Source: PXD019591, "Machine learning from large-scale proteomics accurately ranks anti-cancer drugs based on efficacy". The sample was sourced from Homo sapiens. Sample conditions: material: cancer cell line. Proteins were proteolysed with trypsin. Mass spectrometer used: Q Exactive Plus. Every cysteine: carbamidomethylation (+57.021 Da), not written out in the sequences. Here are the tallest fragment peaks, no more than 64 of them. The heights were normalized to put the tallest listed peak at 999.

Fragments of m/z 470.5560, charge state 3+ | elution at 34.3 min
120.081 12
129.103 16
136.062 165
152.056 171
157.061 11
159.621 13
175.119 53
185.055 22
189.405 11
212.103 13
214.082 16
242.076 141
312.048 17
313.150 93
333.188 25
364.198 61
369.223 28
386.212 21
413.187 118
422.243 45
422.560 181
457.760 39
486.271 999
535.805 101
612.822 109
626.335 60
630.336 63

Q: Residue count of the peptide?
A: A total of 13 residues.

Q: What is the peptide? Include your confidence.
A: DS(+79.97)GVGASLTRPNR (99%)

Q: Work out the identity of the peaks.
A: {"y9^2": 486.271, "b3-H3PO4": 242.076, "y10^2": 535.805, "y5-NH3": 626.335, "y1": 175.119, "y7^2": 422.243, "y8^2": 457.760, "b2-H3PO4": 185.055, "y3": 386.212, "internal PN": 212.103}

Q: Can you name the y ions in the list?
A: y1, y3, y7, y8, y9 and y10.

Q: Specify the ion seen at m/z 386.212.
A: m/z 386.212 is assigned as y3, that is, the last 3 residues (PNR), charge 1+.

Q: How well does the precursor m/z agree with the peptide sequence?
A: Error in ppm: +0.1 (calculated m/z 470.5559).